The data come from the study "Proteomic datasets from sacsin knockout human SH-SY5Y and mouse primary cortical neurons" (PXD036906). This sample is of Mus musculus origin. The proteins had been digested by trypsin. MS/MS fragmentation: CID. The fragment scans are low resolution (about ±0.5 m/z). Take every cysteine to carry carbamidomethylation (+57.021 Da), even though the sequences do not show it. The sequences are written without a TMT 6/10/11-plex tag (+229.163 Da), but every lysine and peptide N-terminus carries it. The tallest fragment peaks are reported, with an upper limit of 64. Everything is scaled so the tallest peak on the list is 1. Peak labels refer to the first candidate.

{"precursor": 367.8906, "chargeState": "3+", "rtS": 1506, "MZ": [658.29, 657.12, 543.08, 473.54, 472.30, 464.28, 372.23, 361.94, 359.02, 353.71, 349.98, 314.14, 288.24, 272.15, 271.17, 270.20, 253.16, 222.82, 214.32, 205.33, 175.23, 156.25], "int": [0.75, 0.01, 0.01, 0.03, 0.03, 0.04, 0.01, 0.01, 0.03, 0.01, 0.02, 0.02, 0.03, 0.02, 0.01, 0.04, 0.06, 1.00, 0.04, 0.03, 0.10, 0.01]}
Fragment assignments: y3++ at 222.82, b4 at 658.29, y1 at 175.23, b6++ at 464.28, b1 at 359.02, b2 at 472.30
ID: EIADLRR (firm, 99%)
Calculated mass: 1100.6505 Da; Mass error: -0.5 ppm; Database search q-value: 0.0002; Protein match: Rab GTPase-binding effector protein 1 (Rabep1, O35551); Location: 153-159; Order not shown by the fragments: A3-D4, L5-R6